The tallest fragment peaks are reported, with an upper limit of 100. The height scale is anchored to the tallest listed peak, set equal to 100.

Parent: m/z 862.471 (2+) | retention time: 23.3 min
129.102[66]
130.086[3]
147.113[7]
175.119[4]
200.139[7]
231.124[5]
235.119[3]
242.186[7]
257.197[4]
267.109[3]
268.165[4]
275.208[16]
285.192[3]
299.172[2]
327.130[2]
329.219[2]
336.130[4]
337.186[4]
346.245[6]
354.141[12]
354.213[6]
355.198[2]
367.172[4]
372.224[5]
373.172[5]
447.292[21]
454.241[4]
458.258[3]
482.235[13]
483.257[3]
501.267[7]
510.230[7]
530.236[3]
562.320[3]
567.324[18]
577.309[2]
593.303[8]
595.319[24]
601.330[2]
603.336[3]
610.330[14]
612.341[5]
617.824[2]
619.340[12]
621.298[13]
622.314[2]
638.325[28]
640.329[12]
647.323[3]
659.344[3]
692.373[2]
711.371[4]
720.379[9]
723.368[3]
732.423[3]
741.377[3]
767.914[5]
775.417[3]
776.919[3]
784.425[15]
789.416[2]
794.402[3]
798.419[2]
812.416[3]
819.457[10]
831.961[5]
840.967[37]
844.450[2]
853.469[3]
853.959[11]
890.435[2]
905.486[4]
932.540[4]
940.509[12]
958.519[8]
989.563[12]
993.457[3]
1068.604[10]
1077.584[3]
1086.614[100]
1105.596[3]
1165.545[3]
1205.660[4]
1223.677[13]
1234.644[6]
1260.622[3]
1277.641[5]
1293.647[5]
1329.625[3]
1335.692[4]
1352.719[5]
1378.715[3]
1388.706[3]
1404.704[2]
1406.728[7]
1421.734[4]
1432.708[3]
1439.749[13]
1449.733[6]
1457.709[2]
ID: [Carbamyl]-IKSEHPGLSIGDTAKK
Posterior probability: 0.99
Alternative assignments: none found
Modifications: carbamylation on the N-terminus
Chemical formula: C74H126N22O25
Calculated mass: 1722.9264 Da
Measured neutral mass: 1722.927 Da
Residues whose order the peaks leave open: none
Fragment matches: {"a1+": 129.10, "y1-NH3+": 130.09, "y1+": 147.11, "internal AK": 200.14, "internal HP": 235.12, "a2+": 257.20, "internal EH": 267.11, "b2-NH3+": 268.17, "y2+": 275.21, "b2+": 285.19, "y3-NH3+": 329.22, "internal SEH-H2O": 336.13, "y3+": 346.25, "internal SEH": 354.14, "b3-H2O+": 354.21, "b3-NH3+": 355.20, "b3+": 372.22, "internal SIGD": 373.17, "y4+": 447.29, "y9-NH3++": 458.26, "internal KSEH": 482.24, "b4-H2O+": 483.26, "b4+": 501.27, "y5+": 562.32, "y6-H2O+": 601.33, "y12-H2O++": 603.34, "a5+": 610.33, "y12++": 612.34, "y6+": 619.34, "b5-NH3+": 621.30, "b5+": 638.33, "y14-H2O++": 711.37, "y14++": 720.38, "y7+": 732.42, "y15-H2O++": 775.42, "y15++": 784.43, "b15++": 789.42, "y8+": 819.46, "precursor-H2O++": 853.47, "precursor-NH3++": 853.96, "b8+": 905.49, "y9+": 932.54, "y10+": 989.56, "y11-H2O+": 1068.60, "y11+": 1086.61, "b10+": 1105.60, "y12-H2O+": 1205.66, "y12+": 1223.68, "b12-NH3+": 1260.62, "b12+": 1277.64, "y13-NH3+": 1335.69, "y13+": 1352.72, "y14-H2O+": 1421.73, "b14-NH3+": 1432.71, "y14+": 1439.75, "b14+": 1449.73}

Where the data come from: The sample material stems from Homo sapiens. Proteins were subjected to digestion with trypsin. Fragmentation used: HCD.